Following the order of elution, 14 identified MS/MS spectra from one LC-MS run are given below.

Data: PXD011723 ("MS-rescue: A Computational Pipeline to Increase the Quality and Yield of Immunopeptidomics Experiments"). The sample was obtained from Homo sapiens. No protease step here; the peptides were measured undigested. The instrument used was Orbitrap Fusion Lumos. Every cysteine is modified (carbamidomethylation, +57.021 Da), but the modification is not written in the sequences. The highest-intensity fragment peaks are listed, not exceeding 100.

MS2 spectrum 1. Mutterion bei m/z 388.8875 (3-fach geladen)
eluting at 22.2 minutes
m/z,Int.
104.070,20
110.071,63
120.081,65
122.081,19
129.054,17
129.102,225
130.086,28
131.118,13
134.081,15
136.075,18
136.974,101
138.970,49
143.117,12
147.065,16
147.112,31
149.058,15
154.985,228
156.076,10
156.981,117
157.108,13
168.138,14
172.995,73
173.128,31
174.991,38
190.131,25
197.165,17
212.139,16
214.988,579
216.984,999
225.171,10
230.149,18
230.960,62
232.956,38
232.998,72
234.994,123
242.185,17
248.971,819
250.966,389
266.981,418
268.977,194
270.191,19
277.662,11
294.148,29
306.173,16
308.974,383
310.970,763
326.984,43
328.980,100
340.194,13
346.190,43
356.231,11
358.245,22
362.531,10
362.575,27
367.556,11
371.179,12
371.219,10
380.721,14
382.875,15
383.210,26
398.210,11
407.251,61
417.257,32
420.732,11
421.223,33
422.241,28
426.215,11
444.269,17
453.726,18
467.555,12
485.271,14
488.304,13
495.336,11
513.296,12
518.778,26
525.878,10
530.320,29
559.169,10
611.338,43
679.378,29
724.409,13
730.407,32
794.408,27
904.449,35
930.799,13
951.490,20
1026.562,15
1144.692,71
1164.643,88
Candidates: {"RLHFGHNRK": 0.90}
Chemical formula: C51H81N21O11 | Monoisotopic mass: 1163.6424 Da | Precursor mass error: -1.5 ppm | Protein: Electrogenic aspartate/glutamate antiporter SLC25A12, mitochondrial (SLC25A12, O75746) | Position in protein: 134-142 | Neutral mass: 1163.641 Da
Annotation: 129.102 = y(1)-18, 1164.643 = parent, 120.081 = imm(F), 110.071 = imm(H), 407.251 = b(3), 611.338 = b(5), 417.257 = y(3), 147.112 = y(1), 130.086 = y(1)-17, 383.210 = parent-17^3+, 270.191 = b(2), 306.173 = b(5)^2+, 277.662 = b(4)^2+

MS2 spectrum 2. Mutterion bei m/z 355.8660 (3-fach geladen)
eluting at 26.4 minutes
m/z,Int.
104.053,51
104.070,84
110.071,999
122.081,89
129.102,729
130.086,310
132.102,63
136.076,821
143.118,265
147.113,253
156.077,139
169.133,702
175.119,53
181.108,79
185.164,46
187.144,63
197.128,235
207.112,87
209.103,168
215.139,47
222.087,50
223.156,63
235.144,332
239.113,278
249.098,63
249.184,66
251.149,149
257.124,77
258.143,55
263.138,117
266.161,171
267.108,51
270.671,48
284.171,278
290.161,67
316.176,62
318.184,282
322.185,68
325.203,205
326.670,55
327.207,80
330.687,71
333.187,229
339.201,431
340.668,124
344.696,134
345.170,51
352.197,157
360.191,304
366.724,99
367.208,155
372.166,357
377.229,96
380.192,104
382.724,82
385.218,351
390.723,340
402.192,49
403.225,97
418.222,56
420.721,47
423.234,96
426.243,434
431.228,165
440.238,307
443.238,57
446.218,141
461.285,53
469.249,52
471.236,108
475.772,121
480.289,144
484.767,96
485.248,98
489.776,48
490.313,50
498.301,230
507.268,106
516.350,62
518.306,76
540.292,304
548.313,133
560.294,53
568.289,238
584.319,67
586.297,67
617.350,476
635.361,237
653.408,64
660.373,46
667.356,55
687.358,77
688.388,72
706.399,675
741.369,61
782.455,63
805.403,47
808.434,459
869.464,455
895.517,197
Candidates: {"PVYAHITHK": 0.99}
Chemical formula: C50H76N14O12 | Monoisotopic mass: 1064.5767 Da | Precursor mass error: -0.5 ppm | Protein: DDB1- and CUL4-associated factor 12 (DCAF12, Q5T6F0) | Position in protein: 230-238 | Neutral mass: 1064.576 Da
Annotation: 110.071 = imm(H), 136.076 = imm(Y), 129.102 = y(1)-18, 169.133 = a(2), 706.399 = y(6), 617.350 = y(5)-18, 869.464 = y(7), 372.166 = int. YAH, 385.218 = y(3), 235.144 = int. VY-28, 130.086 = y(1)-17, 360.191 = b(3), 540.292 = a(5), 318.184 = y(5)^2+, 284.171 = y(2), 239.113 = int. TH, 147.113 = y(1), 568.289 = b(5), 635.361 = y(5), 197.128 = b(2), 498.301 = y(4), 266.161 = y(2)-18, 209.103 = int. AH, 431.228 = b(4), 352.197 = int. HIT, 367.208 = y(3)-18, 251.149 = int. HI, 480.289 = y(4)-18, 344.696 = y(6)-18^2+, 263.138 = int. VY, 471.236 = int. VYAH, 485.248 = int. YAHI, 484.767 = y(8)^2+, 423.234 = int. AHIT, 181.108 = int. AH-28, 688.388 = y(6)-18, 322.185 = int. AHI, 223.156 = int. HI-28, 187.144 = int. IT-28, 215.139 = int. IT

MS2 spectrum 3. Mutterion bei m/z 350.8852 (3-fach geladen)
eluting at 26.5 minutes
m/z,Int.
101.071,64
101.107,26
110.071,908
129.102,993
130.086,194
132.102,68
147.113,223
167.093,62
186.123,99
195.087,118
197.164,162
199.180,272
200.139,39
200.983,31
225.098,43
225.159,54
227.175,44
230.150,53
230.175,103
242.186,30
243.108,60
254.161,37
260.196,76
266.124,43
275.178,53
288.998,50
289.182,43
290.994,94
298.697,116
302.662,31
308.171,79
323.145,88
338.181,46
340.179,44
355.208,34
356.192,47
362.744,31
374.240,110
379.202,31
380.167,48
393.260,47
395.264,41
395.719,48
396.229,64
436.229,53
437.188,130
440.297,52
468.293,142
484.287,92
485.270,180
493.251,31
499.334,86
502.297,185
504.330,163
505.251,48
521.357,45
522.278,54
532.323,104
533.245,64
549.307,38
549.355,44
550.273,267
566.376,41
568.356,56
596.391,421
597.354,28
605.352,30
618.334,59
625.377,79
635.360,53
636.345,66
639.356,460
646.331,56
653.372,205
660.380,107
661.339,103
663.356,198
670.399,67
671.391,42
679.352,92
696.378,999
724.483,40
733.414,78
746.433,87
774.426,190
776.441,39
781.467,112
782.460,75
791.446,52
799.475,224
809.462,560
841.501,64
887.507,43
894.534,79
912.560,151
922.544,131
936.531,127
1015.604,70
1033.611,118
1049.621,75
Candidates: {"KLLGHQNLK": 0.99}
Chemical formula: C47H83N15O12 | Monoisotopic mass: 1049.6346 Da | Precursor mass error: -0.8 ppm | Protein: Hyaluronan mediated motility receptor (HMMR, O75330) | Position in protein: 627-635 | Neutral mass: 1049.634 Da
Annotation: 696.378 = y(6), 129.102 = y(1)-18, 110.071 = imm(H), 809.462 = y(7), 639.356 = y(5), 199.180 = int. LL-28, 147.113 = y(1), 130.086 = y(1)-17, 774.426 = b(7)-17, 502.297 = y(4), 485.270 = y(4)-17, 922.544 = y(8), 437.188 = int. GHQN, 195.087 = int. GH, 374.240 = y(3), 660.380 = b(6)-17, 532.323 = b(5)-17, 484.287 = y(4)-18, 679.352 = y(6)-17, 323.145 = int. GHQ, 308.171 = int. LGH, 260.196 = y(2), 101.071 = imm(Q), 396.229 = b(7)^2+, 167.093 = int. GH-28, 243.108 = int. QN, 225.159 = b(2)-17, 275.178 = b(5)^2+, 436.229 = int. LGHQ, 791.446 = b(7), 380.167 = int. HQN, 356.192 = int. QNL, 521.357 = a(5), 227.175 = int. LL, 340.179 = y(6)-17^2+, 549.355 = b(5), 266.124 = int. HQ, 887.507 = b(8)-17, 395.264 = b(4)-17, 493.251 = int. HQNL, 242.186 = b(2), 101.107 = a(1)

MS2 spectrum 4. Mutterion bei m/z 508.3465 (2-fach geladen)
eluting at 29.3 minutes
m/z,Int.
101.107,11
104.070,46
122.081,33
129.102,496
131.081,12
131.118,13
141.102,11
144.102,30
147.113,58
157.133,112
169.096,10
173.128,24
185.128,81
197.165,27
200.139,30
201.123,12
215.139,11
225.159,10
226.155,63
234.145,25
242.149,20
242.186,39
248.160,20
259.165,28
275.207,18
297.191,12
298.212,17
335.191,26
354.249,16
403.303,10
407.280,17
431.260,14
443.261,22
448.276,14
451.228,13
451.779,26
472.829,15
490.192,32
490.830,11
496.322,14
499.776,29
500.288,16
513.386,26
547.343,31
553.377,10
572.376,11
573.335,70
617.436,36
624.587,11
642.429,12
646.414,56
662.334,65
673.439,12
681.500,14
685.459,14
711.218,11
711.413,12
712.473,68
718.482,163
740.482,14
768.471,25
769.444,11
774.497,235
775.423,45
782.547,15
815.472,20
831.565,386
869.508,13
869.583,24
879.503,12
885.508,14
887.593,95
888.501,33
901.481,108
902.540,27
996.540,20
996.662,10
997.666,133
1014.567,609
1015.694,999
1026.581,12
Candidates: {"KLKVVITSK": 0.90}
Chemical formula: C47H90N12O12 | Monoisotopic mass: 1014.6801 Da | Precursor mass error: -1.6 ppm | Protein: 1,4-alpha-glucan-branching enzyme (GBE1, Q04446) | Position in protein: 141-149 | Neutral mass: 1014.678 Da
Annotation: 129.102 = y(1)-18, 887.593 = y(8), 147.113 = y(1), 646.414 = y(6), 242.186 = b(2), 547.343 = y(5), 335.191 = y(3), 234.145 = y(2), 869.583 = b(8), 782.547 = b(7), 681.500 = b(6), 448.276 = y(4), 101.107 = a(1), 225.159 = b(2)-17

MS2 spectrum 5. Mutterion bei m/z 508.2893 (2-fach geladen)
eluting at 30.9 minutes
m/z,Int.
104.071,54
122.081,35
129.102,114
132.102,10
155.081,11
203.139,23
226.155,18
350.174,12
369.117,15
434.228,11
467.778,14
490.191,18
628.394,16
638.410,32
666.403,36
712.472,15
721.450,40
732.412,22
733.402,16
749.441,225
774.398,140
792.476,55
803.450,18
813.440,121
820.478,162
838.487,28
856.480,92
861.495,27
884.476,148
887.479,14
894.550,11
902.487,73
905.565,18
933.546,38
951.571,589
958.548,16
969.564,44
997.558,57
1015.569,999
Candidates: {"GPKRNLM(ox)AL": 0.90}
Chemical formula: C43H78N14O12S | Monoisotopic mass: 1014.5644 Da | Precursor mass error: -0.4 ppm | Protein: Synaptic vesicle membrane protein VAT-1 homolog (VAT1, Q99536) | Position in protein: 293-301 | Neutral mass: 1014.564 Da
Annotation: 1015.569 = parent, 749.441 = b(7)-64, 820.478 = b(8)-64, 884.476 = b(8), 813.440 = b(7), 856.480 = a(8), 666.403 = b(6), 638.410 = a(6), 861.495 = y(7), 203.139 = y(2), 958.548 = y(8), 733.402 = y(6), 350.174 = y(3), 155.081 = b(2), 894.550 = y(8)-64, 434.228 = b(8)-17^2+, 132.102 = y(1)

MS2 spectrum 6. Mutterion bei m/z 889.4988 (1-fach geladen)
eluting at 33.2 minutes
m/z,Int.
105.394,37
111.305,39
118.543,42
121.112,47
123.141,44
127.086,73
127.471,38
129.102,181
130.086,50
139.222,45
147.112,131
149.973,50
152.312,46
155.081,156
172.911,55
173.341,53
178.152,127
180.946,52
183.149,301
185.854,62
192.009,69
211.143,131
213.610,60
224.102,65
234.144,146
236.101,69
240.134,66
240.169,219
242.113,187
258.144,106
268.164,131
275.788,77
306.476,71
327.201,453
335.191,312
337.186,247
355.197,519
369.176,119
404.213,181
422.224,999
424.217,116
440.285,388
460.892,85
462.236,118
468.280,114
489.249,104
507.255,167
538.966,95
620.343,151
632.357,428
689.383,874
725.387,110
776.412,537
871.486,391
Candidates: {"ISGPISTSK": 0.99}
Chemical formula: C38H68N10O14 | Monoisotopic mass: 888.4916 Da | Precursor mass error: -0.1 ppm | Protein: Cytospin-A (SPECC1L, Q69YQ0) | Position in protein: 888-896 | Neutral mass: 888.492 Da
Annotation: 422.224 = y(4), 689.383 = y(7), 776.412 = y(8), 355.197 = b(4), 327.201 = a(4), 632.357 = y(6), 871.486 = parent-18, 440.285 = a(5), 335.191 = y(3), 183.149 = int. PI-28, 337.186 = b(4)-18, 242.113 = int. SGP, 129.102 = y(1)-18, 404.213 = y(4)-18, 155.081 = int. GP, 234.144 = y(2), 147.112 = y(1), 211.143 = int. PI, 268.164 = int. GPI, 468.280 = b(5), 725.387 = b(8)-18, 258.144 = b(3), 127.086 = int. GP-28, 224.102 = int. SGP-18

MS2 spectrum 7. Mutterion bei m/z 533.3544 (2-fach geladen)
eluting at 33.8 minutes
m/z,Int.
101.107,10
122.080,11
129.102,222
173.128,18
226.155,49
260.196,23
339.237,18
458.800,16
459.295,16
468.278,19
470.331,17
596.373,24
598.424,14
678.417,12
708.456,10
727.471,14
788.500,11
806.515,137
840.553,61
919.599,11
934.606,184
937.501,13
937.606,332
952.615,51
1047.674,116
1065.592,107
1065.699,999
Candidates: {"KPLEKPLKL": 0.99}
Chemical formula: C51H92N12O12 | Monoisotopic mass: 1064.6958 Da | Precursor mass error: -1.4 ppm | Protein: Bromodomain-containing protein 9 (BRD9, Q9H8M2) | Position in protein: 22-30 | Neutral mass: 1064.694 Da
Annotation: 1065.699 = parent, 937.606 = y(8), 934.606 = b(8), 806.515 = b(7), 840.553 = y(7), 226.155 = b(2), 596.373 = b(5), 260.196 = y(2), 468.278 = b(4), 339.237 = b(3), 470.331 = y(4), 458.800 = b(8)-18^2+, 459.295 = b(8)-17^2+, 727.471 = y(6), 598.424 = y(5), 678.417 = int. PLEKPL, 788.500 = b(7)-18, 919.599 = y(8)-18, 101.107 = a(1)

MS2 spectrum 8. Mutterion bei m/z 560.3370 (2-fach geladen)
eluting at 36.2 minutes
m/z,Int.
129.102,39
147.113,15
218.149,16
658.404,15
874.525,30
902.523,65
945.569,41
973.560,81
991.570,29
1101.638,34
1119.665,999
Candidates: {"RLKYPPFAK": 0.90}
Chemical formula: C55H86N14O11 | Monoisotopic mass: 1118.6600 Da | Precursor mass error: -0.5 ppm | Protein: 3'-5' exoribonuclease 1 (ERI1, Q8IV48) | Position in protein: 247-255 | Neutral mass: 1118.659 Da
Annotation: 1119.665 = parent, 973.560 = b(8), 902.523 = b(7), 945.569 = a(8), 129.102 = y(1)-18, 874.525 = a(7), 218.149 = y(2), 147.113 = y(1), 658.404 = b(5)

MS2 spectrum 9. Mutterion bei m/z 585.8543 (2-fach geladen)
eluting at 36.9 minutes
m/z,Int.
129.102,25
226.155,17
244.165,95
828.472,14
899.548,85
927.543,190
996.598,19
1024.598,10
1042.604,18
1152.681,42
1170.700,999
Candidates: {"RMLEKLGVPK": 0.90}
Chemical formula: C52H95N15O13S | Monoisotopic mass: 1169.6954 Da | Precursor mass error: -1.2 ppm | Protein: Allograft inflammatory factor 1 (AIF1, P55008) | Position in protein: 72-81 | Neutral mass: 1169.694 Da
Annotation: 1170.700 = parent, 927.543 = b(8), 244.165 = y(2), 899.548 = a(8), 129.102 = y(1)-18, 996.598 = y(9)-18, 226.155 = y(2)-18, 828.472 = b(7), 1024.598 = b(9)

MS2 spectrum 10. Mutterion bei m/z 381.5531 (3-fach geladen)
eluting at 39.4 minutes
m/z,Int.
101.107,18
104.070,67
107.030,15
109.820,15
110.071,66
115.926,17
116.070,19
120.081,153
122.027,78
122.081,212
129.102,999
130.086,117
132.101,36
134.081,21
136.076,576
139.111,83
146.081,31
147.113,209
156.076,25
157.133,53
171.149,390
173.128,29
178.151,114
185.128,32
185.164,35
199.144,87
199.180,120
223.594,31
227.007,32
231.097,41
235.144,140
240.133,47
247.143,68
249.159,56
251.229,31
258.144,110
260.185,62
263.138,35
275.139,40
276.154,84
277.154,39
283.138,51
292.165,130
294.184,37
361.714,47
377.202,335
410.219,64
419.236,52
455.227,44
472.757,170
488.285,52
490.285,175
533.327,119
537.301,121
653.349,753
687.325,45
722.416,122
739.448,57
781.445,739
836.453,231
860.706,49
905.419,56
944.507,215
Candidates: {"VVYKYLTEK": 0.99}
Chemical formula: C55H87N11O15 | Monoisotopic mass: 1141.6383 Da | Precursor mass error: -0.7 ppm | Protein: Transmembrane protein 41B (TMEM41B, Q5BJD5) | Position in protein: 174-182 | Neutral mass: 1141.637 Da
Annotation: 129.102 = y(1)-18, 653.349 = y(5), 781.445 = y(6), 136.076 = imm(Y), 171.149 = a(2), 377.202 = y(3), 944.507 = y(7), 147.113 = y(1), 490.285 = y(4), 472.757 = y(7)^2+, 235.144 = int. VY-28, 292.165 = int. YK, 130.086 = y(1)-17, 258.144 = y(2)-18, 199.144 = b(2), 276.154 = y(2), 249.159 = int. YL-28, 455.227 = int. YKY, 231.097 = int. TE, 277.154 = int. YL, 263.138 = int. VY, 101.107 = imm(K)

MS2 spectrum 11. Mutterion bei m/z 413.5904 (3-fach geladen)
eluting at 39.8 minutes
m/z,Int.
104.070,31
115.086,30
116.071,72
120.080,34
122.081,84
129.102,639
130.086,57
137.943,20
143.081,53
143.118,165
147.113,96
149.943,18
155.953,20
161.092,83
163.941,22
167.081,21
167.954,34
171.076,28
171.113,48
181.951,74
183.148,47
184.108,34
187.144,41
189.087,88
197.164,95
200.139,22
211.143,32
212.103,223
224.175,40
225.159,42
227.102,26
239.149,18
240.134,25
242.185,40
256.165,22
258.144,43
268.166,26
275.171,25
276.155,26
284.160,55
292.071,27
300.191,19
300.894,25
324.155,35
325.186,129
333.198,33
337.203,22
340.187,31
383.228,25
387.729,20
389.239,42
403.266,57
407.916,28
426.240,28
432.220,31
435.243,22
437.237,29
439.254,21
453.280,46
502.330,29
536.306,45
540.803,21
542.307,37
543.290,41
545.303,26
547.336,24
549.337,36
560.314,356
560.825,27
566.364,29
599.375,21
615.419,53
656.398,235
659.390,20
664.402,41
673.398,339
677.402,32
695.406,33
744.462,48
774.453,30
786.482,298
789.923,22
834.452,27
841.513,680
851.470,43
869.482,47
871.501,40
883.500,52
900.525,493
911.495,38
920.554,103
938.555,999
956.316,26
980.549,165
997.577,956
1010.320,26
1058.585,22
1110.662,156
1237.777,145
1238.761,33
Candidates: {"KLPNLLGRAEK": 0.99}
Chemical formula: C55H99N17O15 | Monoisotopic mass: 1237.7507 Da | Precursor mass error: -1.0 ppm | Protein: Sorting and assembly machinery component 50 homolog (SAMM50, Q9Y512) | Position in protein: 148-158 | Neutral mass: 1237.749 Da
Annotation: 997.577 = y(9), 129.102 = y(1)-18, 900.525 = y(8), 560.314 = y(5), 673.398 = y(6), 786.482 = y(7), 980.549 = y(9)-17, 1110.662 = y(10), 325.186 = int. LPN, 147.113 = y(1), 130.086 = y(1)-17, 883.500 = y(8)-17, 453.280 = b(4), 258.144 = y(2)-18, 225.159 = b(2)-17, 543.290 = y(5)-17, 224.175 = b(2)-18, 242.185 = b(2), 542.307 = y(5)-18, 549.337 = b(5)-17, 333.198 = y(9)^3+, 1238.761 = parent, 566.364 = b(5), 407.916 = parent-17^3+, 276.155 = y(2), 275.171 = b(5)-17^2+, 337.203 = y(6)^2+

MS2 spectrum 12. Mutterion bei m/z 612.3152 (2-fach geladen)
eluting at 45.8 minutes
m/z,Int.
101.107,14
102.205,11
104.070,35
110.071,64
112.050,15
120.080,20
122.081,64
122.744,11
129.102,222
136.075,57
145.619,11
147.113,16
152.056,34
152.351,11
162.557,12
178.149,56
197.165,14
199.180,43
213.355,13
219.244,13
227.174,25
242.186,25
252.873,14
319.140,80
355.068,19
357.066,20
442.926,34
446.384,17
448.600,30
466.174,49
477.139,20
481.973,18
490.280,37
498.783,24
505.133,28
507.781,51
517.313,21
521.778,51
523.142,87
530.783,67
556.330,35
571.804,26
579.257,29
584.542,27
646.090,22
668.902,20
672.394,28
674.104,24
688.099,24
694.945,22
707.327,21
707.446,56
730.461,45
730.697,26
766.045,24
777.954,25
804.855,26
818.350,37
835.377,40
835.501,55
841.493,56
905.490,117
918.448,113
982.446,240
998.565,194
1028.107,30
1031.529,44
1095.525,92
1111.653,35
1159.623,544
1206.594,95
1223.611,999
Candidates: {"KLFQQIM(ox)HY": 0.99}
Chemical formula: C57H86N14O14S | Monoisotopic mass: 1222.6169 Da | Precursor mass error: -0.8 ppm | Protein: Vacuolar protein sorting-associated protein 11 homolog (VPS11, Q9H270) | Position in protein: 687-695 | Neutral mass: 1222.616 Da
Annotation: 982.446 = y(7), 905.490 = b(7), 918.448 = y(7)-64, 1095.525 = y(8), 319.140 = y(2), 110.071 = imm(H), 136.075 = imm(Y), 841.493 = b(7)-64, 521.778 = b(8)^2+, 466.174 = y(3), 1031.529 = y(8)-64, 835.377 = y(6), 818.350 = y(6)-17, 579.257 = y(4), 242.186 = b(2), 517.313 = b(4), 120.080 = imm(F), 101.107 = a(1)

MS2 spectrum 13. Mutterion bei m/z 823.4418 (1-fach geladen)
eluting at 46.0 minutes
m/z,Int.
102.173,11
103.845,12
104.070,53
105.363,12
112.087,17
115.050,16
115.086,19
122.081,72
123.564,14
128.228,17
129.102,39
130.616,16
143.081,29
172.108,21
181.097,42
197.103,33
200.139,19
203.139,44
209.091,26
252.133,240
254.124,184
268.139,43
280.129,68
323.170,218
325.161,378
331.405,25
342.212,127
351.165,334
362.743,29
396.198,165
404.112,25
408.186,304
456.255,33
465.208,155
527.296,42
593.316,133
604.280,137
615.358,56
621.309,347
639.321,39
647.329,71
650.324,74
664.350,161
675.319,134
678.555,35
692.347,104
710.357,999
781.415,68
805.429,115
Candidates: {"(pyro)-QPAAGGRAL": 0.99}
Chemical formula: C35H58N12O11 | Monoisotopic mass: 822.4348 Da | Precursor mass error: -0.3 ppm | Protein: POLG alternative reading frame (POLGARF, A0A3B3IS91) | Position in protein: 243-251 | Neutral mass: 822.435 Da
Annotation: 621.309 = b(7), 351.165 = b(4), 408.186 = b(5), 252.133 = a(3), 323.170 = a(4), 664.350 = a(8), 465.208 = b(6), 604.280 = b(7)-17, 675.319 = b(8)-17, 593.316 = a(7), 805.429 = parent-18, 692.347 = b(8), 280.129 = b(3), 615.358 = y(7), 203.139 = y(2), 181.097 = a(2), 527.296 = y(6)-17, 456.255 = y(5)-17, 143.081 = int. AA, 209.091 = b(2), 115.086 = int. AA-28, 112.087 = imm(R-17), 115.050 = int. GG

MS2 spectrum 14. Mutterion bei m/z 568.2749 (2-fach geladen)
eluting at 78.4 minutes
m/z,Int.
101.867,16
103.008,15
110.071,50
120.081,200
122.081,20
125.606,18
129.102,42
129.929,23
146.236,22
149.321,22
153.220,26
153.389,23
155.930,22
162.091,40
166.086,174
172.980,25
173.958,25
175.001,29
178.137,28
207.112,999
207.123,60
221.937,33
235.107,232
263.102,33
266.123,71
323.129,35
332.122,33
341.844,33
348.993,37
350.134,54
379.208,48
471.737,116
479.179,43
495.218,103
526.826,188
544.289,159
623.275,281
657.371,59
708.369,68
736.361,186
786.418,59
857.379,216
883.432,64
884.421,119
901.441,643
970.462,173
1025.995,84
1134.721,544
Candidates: {"SFDEIHQLF": 0.99}
Chemical formula: C53H74N12O16 | Monoisotopic mass: 1134.5346 Da | Precursor mass error: +0.6 ppm | Protein: Beta-1,4-galactosyltransferase 6 (B4GALT6, Q9UBX8) | Position in protein: 127-135 | Neutral mass: 1134.535 Da
Annotation: 207.112 = a(2), 901.441 = y(7), 235.107 = b(2), 857.379 = b(7), 120.081 = imm(F), 166.086 = y(1), 970.462 = b(8), 544.289 = y(4), 884.421 = y(7)-17, 495.218 = int. DEIH, 266.123 = int. HQ, 883.432 = y(7)-18, 786.418 = y(6), 657.371 = y(5), 350.134 = b(3), 110.071 = imm(H), 379.208 = int. IHQ, 479.179 = b(4), 263.102 = int. FD, 332.122 = b(3)-18